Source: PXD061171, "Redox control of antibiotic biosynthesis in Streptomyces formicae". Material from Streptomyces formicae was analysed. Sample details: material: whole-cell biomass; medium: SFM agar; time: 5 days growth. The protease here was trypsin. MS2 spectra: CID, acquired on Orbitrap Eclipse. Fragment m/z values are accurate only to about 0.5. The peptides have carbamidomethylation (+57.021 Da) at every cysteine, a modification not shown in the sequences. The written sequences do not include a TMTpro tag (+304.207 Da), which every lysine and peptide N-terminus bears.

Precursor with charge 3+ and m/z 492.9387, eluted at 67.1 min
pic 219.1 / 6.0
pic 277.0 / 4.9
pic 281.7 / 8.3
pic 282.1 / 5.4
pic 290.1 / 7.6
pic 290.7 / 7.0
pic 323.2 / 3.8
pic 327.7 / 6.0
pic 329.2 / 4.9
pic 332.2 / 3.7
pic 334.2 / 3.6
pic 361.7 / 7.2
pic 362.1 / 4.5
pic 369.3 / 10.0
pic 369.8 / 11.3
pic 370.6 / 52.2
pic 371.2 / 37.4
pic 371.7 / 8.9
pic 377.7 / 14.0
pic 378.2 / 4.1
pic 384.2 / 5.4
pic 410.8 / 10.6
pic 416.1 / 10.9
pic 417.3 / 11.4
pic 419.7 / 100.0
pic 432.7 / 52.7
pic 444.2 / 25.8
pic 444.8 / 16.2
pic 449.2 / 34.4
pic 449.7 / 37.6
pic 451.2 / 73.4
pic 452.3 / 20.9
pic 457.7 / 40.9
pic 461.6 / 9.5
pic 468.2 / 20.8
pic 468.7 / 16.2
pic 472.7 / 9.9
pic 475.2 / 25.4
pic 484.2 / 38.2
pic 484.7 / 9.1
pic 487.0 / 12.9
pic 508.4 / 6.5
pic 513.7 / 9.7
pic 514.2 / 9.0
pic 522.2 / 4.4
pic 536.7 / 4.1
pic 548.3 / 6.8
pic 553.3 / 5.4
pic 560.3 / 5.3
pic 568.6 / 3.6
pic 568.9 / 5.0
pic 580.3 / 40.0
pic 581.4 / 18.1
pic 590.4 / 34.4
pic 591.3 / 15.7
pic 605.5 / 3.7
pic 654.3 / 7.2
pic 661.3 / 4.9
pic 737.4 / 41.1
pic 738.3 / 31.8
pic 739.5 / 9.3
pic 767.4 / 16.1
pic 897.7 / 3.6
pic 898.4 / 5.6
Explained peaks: 290.7: y2++ | 369.3: b4++ | 370.6: y3++ | 444.2: y4++ | 449.7: b5++ | 451.2: y1 | 452.3: y1 isotope | 487.0: parent-H2O+++ | 513.7: b6++ | 580.3: y2 | 581.4: y2 isotope | 590.4: b3 | 591.3: b3 isotope | 737.4: b4
Best hit: DGLFCEK
Confidence: high, 95%
Not ruled out: none
PTMs: only the fixed ones | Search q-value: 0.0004 | Protein match: DNA-directed RNA polymerase subunit beta' (rpoC, A0ABY3WDV2) | Taxon: Streptomyces formicae